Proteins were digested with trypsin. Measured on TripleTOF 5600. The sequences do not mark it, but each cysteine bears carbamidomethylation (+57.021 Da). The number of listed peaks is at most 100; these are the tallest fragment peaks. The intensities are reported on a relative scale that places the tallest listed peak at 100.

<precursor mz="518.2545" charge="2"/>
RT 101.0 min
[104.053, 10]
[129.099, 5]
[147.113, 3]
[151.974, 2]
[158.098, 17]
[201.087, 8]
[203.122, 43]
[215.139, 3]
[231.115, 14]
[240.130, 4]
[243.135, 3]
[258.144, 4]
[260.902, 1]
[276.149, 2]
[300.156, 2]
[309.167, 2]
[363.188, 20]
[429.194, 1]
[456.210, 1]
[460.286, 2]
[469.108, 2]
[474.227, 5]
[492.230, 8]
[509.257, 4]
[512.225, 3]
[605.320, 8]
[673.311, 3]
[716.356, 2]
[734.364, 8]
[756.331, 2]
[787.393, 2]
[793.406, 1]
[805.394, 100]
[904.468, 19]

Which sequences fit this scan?
1) MVAELESEK, probability 99%

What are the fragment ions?
imm M = 104.05; y1 = 147.11; internal AE = 201.09; a2 = 203.12; internal EL-CO = 215.14; b2 = 231.12; internal EL = 243.14; y2-H2O = 258.14; internal VAE = 300.16; y3 = 363.19; y4-H2O = 474.23; y4 = 492.23; prec-H2O 2+ = 509.26; y5 = 605.32; b6 = 673.31; y6-H2O = 716.36; y6 = 734.36; y7-H2O = 787.39; y7 = 805.39; y8 = 904.47

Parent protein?
Sporulation-specific protein (At1g22060, F4HZS8), residues 1320 to 1328 (shared; other genes: 3).

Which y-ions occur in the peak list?
y1, y3, y4, y5, y6, y7 and y8.